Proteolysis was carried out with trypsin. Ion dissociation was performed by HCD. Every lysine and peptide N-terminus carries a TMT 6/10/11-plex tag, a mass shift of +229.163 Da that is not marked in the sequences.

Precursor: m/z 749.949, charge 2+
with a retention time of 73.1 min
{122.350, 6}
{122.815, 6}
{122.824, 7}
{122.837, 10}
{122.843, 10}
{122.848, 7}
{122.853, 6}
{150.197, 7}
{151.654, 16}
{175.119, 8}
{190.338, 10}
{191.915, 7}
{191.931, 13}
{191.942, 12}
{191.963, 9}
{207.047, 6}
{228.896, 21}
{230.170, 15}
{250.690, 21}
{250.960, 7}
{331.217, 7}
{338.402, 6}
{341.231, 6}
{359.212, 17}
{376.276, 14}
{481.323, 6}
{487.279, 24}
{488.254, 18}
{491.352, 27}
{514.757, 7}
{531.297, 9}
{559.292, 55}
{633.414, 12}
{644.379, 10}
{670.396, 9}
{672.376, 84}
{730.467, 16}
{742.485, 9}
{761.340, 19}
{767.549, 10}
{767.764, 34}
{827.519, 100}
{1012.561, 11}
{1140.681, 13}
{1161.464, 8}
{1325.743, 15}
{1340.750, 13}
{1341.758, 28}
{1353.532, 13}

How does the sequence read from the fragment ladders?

Precursor m/z 749.949, charge 2+, neutral mass 1497.883 Da.

Reading from the C-terminal end, the y series starts at water plus a proton (19.018):
y1 376.276: +357.258 = K(+229.16)
y? 633.414: +257.138 = possibly R + T
y? 730.467: +97.053 = P
y? 827.519: +97.052 = P
y? 1140.681: +313.162 = a gap (residues unknown)
Between the last y ion and the whole peptide (MH+): 358.21 = E with the terminal +229.16

From a start of one proton (1.007), the b ions read from the N-terminal end:
b1 359.212: +358.205 = E with the terminal +229.16
b2 488.254: +129.042 = E
b3 559.292: +71.038 = A
b4 672.376: +113.084 = L/I

What the steps support is EEALPP<257.138>K; they leave the rest open. L = Leu or Ile.

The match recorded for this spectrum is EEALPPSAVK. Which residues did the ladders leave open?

- SAV: calculated 257.138, observed 257.138
The whole peptide comes to 1497.881 Da, against 1497.883 measured.

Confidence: 0.99
Fragment ions: 827.519 = y6; 672.376 = b4; 559.292 = b3; 488.254 = b2; 359.212 = b1; 730.467 = y5; 230.170 = tag ion; 376.276 = y1; 1140.681 = y9; 633.414 = y4; 644.379 = a4; 531.297 = a3; 331.217 = a1